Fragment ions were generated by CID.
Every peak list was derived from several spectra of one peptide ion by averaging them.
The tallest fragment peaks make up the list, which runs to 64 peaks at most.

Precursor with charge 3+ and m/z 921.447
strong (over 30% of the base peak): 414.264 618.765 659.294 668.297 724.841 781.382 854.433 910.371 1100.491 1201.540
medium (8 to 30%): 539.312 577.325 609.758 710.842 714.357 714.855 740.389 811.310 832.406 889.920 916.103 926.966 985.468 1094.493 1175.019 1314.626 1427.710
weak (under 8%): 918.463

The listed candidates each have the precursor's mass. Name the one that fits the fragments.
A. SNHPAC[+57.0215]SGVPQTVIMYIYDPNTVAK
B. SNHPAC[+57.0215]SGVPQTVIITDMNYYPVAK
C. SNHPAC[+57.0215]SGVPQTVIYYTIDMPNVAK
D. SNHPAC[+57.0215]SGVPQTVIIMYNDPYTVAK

B, peptide SNHPAC[+57.0215]SGVPQTVIITDMNYYPVAK.

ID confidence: near certain, 99%
Labelled peaks:
414.264 y4
577.325 y5
740.389 y6
854.433 y7
985.468 y8
1100.491 y9
1201.540 y10
1314.626 y11
1427.710 y12
714.357 y12^2
926.966 y16^2
811.310 b8
910.371 b9
618.765 b12^2
668.297 b13^2
724.841 b14^2
781.382 b15^2
1175.019 b21^2
918.463 y16-NH3^2
609.758 b12-H2O^2
659.294 b13-H2O^2
539.312 internal-PQTVI
714.855 y12^2 M+1